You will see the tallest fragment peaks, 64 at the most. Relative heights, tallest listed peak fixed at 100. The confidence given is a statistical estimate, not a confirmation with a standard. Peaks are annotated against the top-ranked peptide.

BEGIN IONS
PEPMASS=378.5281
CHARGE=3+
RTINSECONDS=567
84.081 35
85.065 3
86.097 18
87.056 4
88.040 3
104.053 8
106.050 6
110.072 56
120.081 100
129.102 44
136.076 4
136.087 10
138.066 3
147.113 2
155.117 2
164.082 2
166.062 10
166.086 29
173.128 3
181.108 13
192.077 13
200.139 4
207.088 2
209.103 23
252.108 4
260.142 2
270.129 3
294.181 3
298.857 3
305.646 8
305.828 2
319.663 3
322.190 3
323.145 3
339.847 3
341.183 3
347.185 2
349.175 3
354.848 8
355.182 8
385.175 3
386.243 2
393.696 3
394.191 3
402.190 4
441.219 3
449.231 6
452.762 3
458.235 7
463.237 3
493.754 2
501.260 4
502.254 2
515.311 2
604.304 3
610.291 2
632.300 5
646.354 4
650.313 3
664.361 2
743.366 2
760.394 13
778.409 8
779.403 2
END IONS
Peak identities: y_1 at 166.09; y_2 at 294.18; y_7++ at 463.24; y_8+++ at 354.85; b_2 at 209.10; b_3 at 323.15; b_5 at 610.29; b_5++ at 305.65; b_6++ at 355.18; a_2 at 181.11; internal HN at 252.11; internal MK at 260.14; internal NMR at 402.19; internal NMRV at 501.26; internal RVMK at 515.31; Imm-K-NH3 at 84.08; Imm-N at 87.06; Imm-M at 104.05; Imm-H at 110.07; Imm-F at 120.08
First choice: AHNMRVMKF - near certain, 99%
PTMs: none
Molecular formula: C49H80N16O11S2
Calculated mass: 1132.5634 Da
Explained intensity: 58%
Bonds covered: 7 of 8
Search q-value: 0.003
Protein: Elongation factor 2 (EEF2, P13639)
Protein positions: 491-499
Residues whose order the peaks leave open: M4-R5

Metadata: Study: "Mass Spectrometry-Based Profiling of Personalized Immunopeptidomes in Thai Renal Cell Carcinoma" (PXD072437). The sample under study is from Homo sapiens. The sample: material: kidney tumour tissue; clinical group: renal cell carcinoma; extract: HLA class I immunopeptides (W6/32 immunoprecipitation); fraction: 2. A protease was not used on the sample before the peptides were measured. The mass spectrometer was Q Exactive HF.